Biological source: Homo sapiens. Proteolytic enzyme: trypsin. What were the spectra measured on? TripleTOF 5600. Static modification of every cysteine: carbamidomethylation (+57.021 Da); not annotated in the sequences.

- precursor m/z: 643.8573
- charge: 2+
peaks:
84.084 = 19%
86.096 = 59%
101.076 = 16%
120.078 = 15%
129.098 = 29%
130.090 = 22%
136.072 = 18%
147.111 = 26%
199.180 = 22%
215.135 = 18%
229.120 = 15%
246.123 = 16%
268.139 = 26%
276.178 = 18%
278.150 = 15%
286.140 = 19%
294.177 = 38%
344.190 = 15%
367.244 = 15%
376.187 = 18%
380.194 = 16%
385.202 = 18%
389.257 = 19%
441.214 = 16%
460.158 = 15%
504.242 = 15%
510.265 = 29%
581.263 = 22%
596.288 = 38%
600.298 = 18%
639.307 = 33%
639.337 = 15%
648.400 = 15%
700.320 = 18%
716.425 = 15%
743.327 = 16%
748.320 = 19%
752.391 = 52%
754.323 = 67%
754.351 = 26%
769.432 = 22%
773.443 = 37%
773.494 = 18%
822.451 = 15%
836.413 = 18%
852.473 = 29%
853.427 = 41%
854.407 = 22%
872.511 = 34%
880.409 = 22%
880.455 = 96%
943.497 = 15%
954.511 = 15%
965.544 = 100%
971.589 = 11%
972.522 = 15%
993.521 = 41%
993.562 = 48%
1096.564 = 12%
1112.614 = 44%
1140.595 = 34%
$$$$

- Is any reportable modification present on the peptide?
  Yes, modified as follows: cyclisation to pyroglutamate on the N-terminus.

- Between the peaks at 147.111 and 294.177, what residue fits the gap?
  The observed gap, 147.066, agrees with the residue mass of phenylalanine (F), 147.068.

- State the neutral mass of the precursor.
  A neutral mass of 1285.700 Da follows from (m/z − 1.00728) × 2.

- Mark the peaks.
  147.111 -> y1 +K | 294.177 -> y2 +F | 648.400 -> y5 +LQL | 268.139 -> b2 +[Gln->pyro-Glu]-QR | 510.265 -> b4 +LE | 639.307 -> b5 +E | 752.391 -> b6 +L | 880.455 -> b7 +Q | 993.521 -> b8 +L | 1140.595 -> b9 +F | 86.096 -> Imm-L/I | 120.078 -> Imm-F

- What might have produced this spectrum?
  [Gln->pyro-Glu]-QRLEELQLFK, almost certain, 99%